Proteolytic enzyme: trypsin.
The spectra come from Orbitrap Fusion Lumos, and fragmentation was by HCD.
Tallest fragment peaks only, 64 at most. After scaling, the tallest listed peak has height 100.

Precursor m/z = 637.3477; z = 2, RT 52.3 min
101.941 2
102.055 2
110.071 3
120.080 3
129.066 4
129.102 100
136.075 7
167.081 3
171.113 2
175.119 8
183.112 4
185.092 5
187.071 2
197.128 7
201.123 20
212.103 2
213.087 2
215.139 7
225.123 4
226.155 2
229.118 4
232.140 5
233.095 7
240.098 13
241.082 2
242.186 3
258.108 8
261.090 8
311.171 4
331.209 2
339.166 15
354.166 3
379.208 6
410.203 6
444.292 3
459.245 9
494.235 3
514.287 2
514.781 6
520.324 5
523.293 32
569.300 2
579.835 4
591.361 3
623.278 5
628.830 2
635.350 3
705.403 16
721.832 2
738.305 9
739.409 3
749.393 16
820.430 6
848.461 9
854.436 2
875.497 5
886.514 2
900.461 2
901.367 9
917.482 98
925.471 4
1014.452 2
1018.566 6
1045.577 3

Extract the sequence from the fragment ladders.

The precursor at m/z 637.3477 with charge 2+ has a neutral mass of 1272.681 Da.

y series | from C-terminus | start H2O + H+ (19.018):
y1 175.119: +156.101 = R
y2 232.140: +57.021 = G
y3 331.209: +99.069 = V
y4 444.292: +113.083 = L/I
y5 591.361: +147.069 = F
y6 705.403: +114.042 = N
y7 820.430: +115.027 = D
y8 917.482: +97.052 = P
y9 1045.577: +128.095 = K
Last y ion to MH+: 228.11 = a gap that fits D + L/I, or E + V, or M + P (order open)

From these steps alone: {228.11}KPDNFLVGR. Leu and Ile weigh the same, so both are written L.

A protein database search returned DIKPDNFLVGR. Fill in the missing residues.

- DI: calculated 228.111, observed 228.11
Whole peptide: calculated 1272.683 Da, measured 1272.681.

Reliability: high, 99%
Peak identities: 120.080 immonium F | 175.119 y1 | 185.092 PD-CO internal | 201.123 a2 | 213.087 PD internal | 226.155 KP internal | 229.118 b2 | 232.140 y2 | 242.186 IK internal | 331.209 y3 | 444.292 y4 | 459.245 y8^2 | 514.287 y9-H2O^2 | 514.781 y9-NH3^2 | 523.293 y9^2 | 579.835 y10^2 | 591.361 y5 | 628.830 parent-NH3^2 | 705.403 y6 | 820.430 y7 | 900.461 y8-NH3 | 917.482 y8 | 925.471 b8-H2O | 1045.577 y9